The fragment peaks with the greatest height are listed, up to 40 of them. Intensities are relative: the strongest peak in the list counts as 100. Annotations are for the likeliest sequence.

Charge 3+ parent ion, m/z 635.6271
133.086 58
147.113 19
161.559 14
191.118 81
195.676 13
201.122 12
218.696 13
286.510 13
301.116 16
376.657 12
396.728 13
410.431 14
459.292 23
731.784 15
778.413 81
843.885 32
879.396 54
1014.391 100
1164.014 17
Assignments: 147.113 = y(1) | 459.292 = y(4) | 778.413 = y(7) | 843.885 = y(16)^2+ | 879.396 = y(17)^2+ | 1014.391 = b(10) | 191.118 = a(2)
Candidate sequences: {"FADNAADTADIGFDAQLK + a sodium ion in place of a proton (+21.982 Da) (site open)": "weak, 40%"}

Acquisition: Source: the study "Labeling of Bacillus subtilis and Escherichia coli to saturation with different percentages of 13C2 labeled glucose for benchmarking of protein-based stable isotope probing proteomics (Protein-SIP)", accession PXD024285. Species listed for the study: Escherichia coli and Bacillus subtilis subsp. subtilis 6051-HGW. Recorded for this sample: strain: ATCC 6051; material: cells; medium: Bacillus minimal medium with glucose; treatment: glucose-2-13C labeling; dose: 0% 13C2 glucose (natural abundance). Digestion was done with trypsin. Spectra from Q Exactive Plus, fragmentation method HCD.